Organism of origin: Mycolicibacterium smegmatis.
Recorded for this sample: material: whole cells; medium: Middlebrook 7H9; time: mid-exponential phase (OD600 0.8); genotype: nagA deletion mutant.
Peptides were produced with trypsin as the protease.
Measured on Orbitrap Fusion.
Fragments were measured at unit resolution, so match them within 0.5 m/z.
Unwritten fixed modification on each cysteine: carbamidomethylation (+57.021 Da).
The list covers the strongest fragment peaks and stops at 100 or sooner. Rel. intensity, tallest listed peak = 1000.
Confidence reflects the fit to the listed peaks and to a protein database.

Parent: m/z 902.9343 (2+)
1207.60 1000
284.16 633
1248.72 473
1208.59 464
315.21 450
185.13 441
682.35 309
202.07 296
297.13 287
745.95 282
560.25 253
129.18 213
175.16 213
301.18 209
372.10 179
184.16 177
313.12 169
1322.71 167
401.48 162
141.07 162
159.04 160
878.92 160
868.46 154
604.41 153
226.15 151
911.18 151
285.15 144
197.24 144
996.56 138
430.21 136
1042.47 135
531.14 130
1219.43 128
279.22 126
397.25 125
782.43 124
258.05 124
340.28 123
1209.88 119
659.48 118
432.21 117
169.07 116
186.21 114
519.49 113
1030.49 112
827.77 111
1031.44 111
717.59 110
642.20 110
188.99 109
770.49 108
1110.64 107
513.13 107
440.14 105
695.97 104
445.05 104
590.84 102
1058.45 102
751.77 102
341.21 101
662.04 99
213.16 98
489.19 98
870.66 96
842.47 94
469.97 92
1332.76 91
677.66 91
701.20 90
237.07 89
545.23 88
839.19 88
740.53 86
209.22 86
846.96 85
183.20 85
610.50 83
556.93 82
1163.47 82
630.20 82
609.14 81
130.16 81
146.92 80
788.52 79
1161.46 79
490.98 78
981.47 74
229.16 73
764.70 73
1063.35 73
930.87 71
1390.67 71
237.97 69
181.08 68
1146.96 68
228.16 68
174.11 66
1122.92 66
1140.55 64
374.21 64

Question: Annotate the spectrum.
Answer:
y1 +R 175.16
y6 682.35
y7 +W 868.46
y9 +GA 996.56
y10 +N 1110.64
y11 +P 1207.60
y11^2 604.41
y12 +D 1322.71
y12^2 662.04
y14^2 +PA 745.95
b2 +NS 202.07
b3 +I 315.21
b2-H2O 184.16
b2-NH3 185.13
b3-H2O 297.13
a2 174.11
imm W 159.04
y11+i 1208.59

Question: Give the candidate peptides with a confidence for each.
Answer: NSIPADPNGAWYTSGVR 99%

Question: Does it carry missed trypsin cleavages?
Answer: No missed sites.

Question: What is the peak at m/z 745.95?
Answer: At m/z 745.95 the ion is y14^2, which denotes the last 14 residues (PADPNGAWYTSGVR), charge 2+.